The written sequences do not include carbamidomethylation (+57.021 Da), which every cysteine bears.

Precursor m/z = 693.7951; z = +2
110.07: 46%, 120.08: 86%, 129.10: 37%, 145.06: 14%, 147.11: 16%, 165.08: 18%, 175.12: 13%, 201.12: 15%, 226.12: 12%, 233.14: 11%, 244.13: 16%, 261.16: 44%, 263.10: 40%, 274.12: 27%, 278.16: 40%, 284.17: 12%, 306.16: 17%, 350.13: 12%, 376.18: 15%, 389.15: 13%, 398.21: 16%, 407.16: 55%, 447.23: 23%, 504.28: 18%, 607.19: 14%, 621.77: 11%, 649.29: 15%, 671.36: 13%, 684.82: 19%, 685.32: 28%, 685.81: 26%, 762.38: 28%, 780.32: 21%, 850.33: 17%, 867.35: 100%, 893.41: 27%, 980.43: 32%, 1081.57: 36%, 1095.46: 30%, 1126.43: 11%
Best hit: no peptide assigned
Measured neutral mass: 1385.576 Da

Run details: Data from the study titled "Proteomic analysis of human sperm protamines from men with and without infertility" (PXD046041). Origin (species): Homo sapiens. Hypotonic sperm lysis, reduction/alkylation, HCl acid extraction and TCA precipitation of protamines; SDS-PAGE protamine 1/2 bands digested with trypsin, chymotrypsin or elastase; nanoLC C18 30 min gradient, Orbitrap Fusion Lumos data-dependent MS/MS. The proteins underwent trypsin digestion. What were the spectra measured on? Orbitrap Fusion Lumos.